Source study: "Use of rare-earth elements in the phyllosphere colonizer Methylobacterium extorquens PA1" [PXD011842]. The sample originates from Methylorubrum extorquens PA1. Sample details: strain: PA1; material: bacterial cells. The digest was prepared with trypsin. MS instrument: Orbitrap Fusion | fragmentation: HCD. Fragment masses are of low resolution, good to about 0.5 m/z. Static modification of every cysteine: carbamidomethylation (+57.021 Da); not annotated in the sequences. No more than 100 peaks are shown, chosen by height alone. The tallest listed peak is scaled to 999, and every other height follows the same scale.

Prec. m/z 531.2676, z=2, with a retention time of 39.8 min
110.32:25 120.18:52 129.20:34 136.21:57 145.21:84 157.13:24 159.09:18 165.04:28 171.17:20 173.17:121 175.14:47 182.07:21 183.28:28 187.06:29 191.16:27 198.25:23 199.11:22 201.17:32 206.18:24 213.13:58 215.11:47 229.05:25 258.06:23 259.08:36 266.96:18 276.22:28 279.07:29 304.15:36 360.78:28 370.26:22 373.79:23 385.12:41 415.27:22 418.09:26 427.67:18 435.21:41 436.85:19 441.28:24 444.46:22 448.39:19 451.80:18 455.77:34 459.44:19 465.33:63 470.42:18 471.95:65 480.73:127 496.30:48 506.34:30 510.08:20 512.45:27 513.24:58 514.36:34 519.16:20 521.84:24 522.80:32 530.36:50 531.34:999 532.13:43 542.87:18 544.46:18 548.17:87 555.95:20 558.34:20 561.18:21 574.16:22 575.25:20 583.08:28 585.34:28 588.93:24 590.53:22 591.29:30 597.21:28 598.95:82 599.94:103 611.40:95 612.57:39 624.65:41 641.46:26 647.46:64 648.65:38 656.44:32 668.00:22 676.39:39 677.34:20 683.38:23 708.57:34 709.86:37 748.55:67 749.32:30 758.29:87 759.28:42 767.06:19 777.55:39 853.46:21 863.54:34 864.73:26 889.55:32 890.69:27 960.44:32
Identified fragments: y1 (175.14), y2 (304.15), y3 (435.21), y4 (548.17), y5 (647.46), y6 (748.55), y7 (863.54), y8 (960.44), y8^2 (480.73), b4 (415.27), b7 (758.29), y1-H2O (157.13), b5-H2O (496.30), a2 (171.17), b7+i (759.28)
Match: TPDTVLMER
Conf.: secure, 99%
Precursor error: -1.6 ppm; Intensity explained: 17%; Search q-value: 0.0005; Neutral mass: 1060.521 Da; Order not fixed by the main ion series: none